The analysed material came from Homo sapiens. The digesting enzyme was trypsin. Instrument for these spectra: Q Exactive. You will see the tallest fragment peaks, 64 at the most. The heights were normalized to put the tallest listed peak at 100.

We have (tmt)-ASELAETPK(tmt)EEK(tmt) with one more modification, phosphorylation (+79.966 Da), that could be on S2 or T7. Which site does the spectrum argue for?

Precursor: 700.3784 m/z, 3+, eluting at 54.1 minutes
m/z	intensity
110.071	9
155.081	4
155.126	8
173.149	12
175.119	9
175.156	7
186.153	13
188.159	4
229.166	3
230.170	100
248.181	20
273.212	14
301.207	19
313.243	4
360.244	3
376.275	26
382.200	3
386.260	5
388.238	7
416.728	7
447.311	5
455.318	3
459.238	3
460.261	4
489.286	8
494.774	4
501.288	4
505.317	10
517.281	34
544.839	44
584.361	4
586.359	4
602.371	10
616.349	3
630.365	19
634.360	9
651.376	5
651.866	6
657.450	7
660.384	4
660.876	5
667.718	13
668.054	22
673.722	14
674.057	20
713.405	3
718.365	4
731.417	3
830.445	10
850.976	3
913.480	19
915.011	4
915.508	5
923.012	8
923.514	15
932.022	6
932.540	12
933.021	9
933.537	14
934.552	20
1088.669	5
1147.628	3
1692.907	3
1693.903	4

b3+ at 517.281, b4+ at 630.365 and b6+ at 830.445 can be explained by T7 but not by S2. The modified residue is T7: (tmt)-ASELAET(ph)PK(tmt)EEK(tmt).

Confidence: 99%
What each peak is:
230.170  cleaved tag
273.212  a1+
301.207  b1+
360.244  a2+
376.275  y1+
388.238  b2+
489.286  a3+
505.317  y2+
517.281  b3+
544.839  y5++
584.361  internal PK(tmt)E
586.359  y6-H3PO4++
602.371  a4+
616.349  y3-H2O+
630.365  b4+
634.360  y3+
667.718  precursor-H3PO4+++
668.054  precursor-H3PO4+++ isotope
713.405  internal PK(tmt)EE
830.445  b6+
850.976  y11-H3PO4++
913.480  b7-H3PO4+
1088.669  y5+